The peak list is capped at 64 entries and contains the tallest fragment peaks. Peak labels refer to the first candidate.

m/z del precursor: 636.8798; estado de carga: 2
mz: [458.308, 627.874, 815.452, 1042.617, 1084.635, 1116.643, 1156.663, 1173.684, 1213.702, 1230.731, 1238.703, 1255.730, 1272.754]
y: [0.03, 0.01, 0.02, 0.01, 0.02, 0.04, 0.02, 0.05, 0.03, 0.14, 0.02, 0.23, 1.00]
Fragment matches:
ion	m/z
y4	458.308
y9	1116.643
b6	815.452
b8 +IR	1084.635
p-H2O^2	627.874
p	1272.754
Rank 1: RPRYLEIRAV
Est. probability: 90%
Chemical formula: C57H97N19O14
Monoisotopic mass: 1271.7462 Da
Mass error: -0.9 ppm
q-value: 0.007
Protein: Exportin-5 (XPO5, Q9HAV4)
Taxon: Homo sapiens

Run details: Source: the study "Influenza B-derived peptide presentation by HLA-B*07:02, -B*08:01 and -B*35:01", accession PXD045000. Sample species: Homo sapiens. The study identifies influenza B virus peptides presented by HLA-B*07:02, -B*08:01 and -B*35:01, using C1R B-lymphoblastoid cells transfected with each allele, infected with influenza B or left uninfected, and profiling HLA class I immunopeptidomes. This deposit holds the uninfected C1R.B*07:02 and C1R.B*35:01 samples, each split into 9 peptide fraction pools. Sample conditions: strain: C1R.B*07:02; material: B-lymphoblastoid cells; genotype: transfected with HLA-B*07:02; treatment: uninfected; extract: HLA class I peptides immunopurified with W6/32 antibody; fraction: pool 7. Note that the peptides were measured with no protease digestion. MS instrument: Q Exactive.